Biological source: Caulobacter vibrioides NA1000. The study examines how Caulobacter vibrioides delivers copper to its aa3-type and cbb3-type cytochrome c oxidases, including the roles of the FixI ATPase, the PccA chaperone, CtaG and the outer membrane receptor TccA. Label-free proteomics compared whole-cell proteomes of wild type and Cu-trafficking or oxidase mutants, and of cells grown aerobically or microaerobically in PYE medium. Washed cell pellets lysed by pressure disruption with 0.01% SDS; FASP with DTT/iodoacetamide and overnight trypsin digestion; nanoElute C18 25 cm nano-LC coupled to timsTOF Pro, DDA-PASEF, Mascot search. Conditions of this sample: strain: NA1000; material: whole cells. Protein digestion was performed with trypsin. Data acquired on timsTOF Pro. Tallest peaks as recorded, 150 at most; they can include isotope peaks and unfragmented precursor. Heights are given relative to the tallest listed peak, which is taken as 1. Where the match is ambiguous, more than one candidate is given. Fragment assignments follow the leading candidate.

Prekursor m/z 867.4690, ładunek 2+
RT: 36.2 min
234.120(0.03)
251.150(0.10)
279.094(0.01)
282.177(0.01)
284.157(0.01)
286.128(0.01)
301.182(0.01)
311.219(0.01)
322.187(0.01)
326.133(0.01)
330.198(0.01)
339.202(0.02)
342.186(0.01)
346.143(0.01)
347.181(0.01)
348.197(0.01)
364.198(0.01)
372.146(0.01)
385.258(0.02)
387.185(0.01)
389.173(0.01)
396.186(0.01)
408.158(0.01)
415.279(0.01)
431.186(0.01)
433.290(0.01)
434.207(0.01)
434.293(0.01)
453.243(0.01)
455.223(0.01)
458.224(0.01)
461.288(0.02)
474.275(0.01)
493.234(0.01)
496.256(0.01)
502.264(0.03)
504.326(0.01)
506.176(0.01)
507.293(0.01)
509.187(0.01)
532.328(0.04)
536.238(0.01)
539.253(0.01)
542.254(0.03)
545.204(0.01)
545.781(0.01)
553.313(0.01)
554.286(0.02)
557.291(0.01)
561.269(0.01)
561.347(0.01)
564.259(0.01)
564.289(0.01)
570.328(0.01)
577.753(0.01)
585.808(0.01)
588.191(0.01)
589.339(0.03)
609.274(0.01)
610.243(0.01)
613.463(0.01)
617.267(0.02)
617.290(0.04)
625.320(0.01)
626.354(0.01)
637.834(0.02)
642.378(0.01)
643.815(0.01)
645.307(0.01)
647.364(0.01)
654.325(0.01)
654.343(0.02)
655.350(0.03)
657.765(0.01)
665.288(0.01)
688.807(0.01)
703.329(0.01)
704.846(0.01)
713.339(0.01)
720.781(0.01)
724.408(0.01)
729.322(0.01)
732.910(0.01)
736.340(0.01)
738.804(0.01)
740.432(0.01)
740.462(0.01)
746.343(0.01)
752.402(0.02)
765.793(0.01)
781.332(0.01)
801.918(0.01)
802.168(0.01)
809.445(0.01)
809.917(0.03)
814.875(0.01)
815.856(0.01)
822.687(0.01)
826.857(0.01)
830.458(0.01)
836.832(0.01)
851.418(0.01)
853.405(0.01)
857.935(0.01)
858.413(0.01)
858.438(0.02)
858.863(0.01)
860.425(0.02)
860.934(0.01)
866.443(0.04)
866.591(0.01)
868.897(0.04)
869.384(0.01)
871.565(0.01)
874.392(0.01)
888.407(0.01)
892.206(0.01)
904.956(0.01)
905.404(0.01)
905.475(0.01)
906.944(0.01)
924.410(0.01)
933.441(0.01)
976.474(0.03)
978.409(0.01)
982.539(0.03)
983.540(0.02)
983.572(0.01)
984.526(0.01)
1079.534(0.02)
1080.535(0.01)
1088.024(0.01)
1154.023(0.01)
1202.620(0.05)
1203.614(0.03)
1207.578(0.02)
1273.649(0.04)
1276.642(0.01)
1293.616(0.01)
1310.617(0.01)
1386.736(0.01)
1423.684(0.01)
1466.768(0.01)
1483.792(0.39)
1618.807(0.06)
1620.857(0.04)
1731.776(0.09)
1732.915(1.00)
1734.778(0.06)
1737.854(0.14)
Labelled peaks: 1483.79 y14; 251.15 b2; 1202.62 y11; 1273.65 y12; 617.29 internal PIAGYD; 1620.86 y15; 532.33 b5; 1203.61 y11 M+1; 982.54 y9; 589.34 b6; 502.26 internal PIAGY; 752.40 b7; 385.26 y3; 983.54 y9 M+1; 461.29 b4; 339.20 internal PIAG; 330.20 b3-H2O; 801.92 y15-H2O++; 564.29 y10-H2O++; 570.33 y5; 433.29 a4; 561.35 a6; 348.20 b3; 553.31 y5-NH3; 1386.74 y13; 1466.77 y14-NH3
Interpretation: LHPIAGYDPSLANPLR, probability 90%
PTMs: none | Mass error: -1.5 ppm | Bonds covered: 9 of 15 | Taxon: Caulobacter vibrioides | Measured neutral mass: 1732.923 Da | Residues the ladder does not order: D8-L11, A12-N13, P14-R16
Likely interfering peptide: IPVSQEPGDLASDYIK (2+), giving 625.32 y5; 654.34 b6; 809.45 y7; 1207.58 y11; 1618.81 y15